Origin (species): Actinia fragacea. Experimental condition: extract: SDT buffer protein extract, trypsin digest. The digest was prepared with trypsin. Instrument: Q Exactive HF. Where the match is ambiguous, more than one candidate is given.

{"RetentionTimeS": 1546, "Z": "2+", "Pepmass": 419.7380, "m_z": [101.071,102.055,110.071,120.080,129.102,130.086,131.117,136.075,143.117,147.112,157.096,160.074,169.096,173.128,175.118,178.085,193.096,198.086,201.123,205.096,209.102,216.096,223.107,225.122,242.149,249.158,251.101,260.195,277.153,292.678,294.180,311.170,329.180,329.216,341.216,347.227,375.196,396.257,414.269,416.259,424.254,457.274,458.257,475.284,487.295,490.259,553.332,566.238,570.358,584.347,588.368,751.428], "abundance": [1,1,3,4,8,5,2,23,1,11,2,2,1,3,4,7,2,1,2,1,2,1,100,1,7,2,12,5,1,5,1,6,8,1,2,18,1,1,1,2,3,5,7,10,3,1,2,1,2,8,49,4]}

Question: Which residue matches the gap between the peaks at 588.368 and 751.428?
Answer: The two peaks differ by 163.060; this matches tyrosine (Y), residue mass 163.063.

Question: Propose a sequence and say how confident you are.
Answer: SYLQSLK (confidence 0.99)

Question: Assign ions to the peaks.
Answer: {"immonium Q": 101.071, "y1-H2O": 129.102, "y1-NH3": 130.086, "immonium Y": 136.075, "y1": 147.112, "int SL-CO": 173.128, "int QS-H2O": 198.086, "int SL": 201.123, "int QS": 216.096, "a2": 223.107, "int LQ": 242.149, "int YL-CO": 249.158, "b2": 251.101, "y2": 260.195, "int YL": 277.153, "int LQS-H2O": 311.170, "int LQS": 329.180, "y3-H2O": 329.216, "y3": 347.227, "y4-H2O": 457.274, "y4-NH3": 458.257, "y4": 475.284, "y5-H2O": 570.358, "y5": 588.368, "y6": 751.428}

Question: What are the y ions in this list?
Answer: y1, y2, y3, y4, y5 and y6.

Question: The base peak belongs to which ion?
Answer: For m/z 223.107, the assignment is a2: the first 2 residues (SY), charge 1+, minus CO.

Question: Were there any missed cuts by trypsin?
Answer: Zero missed sites.